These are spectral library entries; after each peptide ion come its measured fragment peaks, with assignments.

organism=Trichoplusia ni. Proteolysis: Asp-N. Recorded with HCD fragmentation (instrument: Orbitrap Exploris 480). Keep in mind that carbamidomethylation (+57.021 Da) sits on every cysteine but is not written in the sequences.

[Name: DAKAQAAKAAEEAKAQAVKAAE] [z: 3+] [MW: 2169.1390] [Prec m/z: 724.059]
| mz | norm. int. % | Annotation |
| ---: | ---: | ---: |
| 129.10 | 100.0 |  |
| 136.08 | 4.8 |  |
| 148.06 | 10.1 | y1 |
| 155.12 | 7.3 |  |
| 200.10 | 7.3 |  |
| 200.14 | 8.8 |  |
| 219.10 | 4.8 | y2 |
| 271.14 | 7.0 | internal-AQA |
| 368.19 | 7.2 | b4-H2O |
| 386.20 | 13.9 | b4 |
| 399.23 | 5.0 | internal-AKAQ |
| 418.23 | 14.7 | y4 |
| 514.26 | 5.1 | b5 |
| 569.34 | 6.5 |  |
| 613.35 | 4.7 |  |
| 627.68 | 4.8 |  |
| 645.69 | 6.9 |  |
| 651.36 | 12.7 |  |
| 656.34 | 7.1 | b7 |
| 662.37 | 6.3 |  |
| 675.04 | 7.4 |  |
| 675.37 | 11.4 |  |
| 684.38 | 4.3 |  |
| 685.71 | 6.2 | y21+++ |
| 692.37 | 4.6 | b14++ |
| 692.87 | 5.1 | b14++ isotope |
| 716.39 | 4.4 | y7 |
| 718.39 | 5.1 | prec-NH3+++ |
| 783.93 | 5.3 |  |
| 784.43 | 7.0 | b8 |
| 787.43 | 10.4 | y8 |
| 819.45 | 6.8 |  |
| 827.43 | 6.4 | b17++ |
| 829.45 | 5.8 |  |
| 855.47 | 5.9 | b9 |
| 876.96 | 9.5 | b18++ |
| 884.47 | 5.4 | y18-NH3++ |
| 928.50 | 12.9 | y19++ |
| 1184.59 | 5.2 | b12 |
| 1255.62 | 5.4 | b13 |
Assignment confidence: good, 90%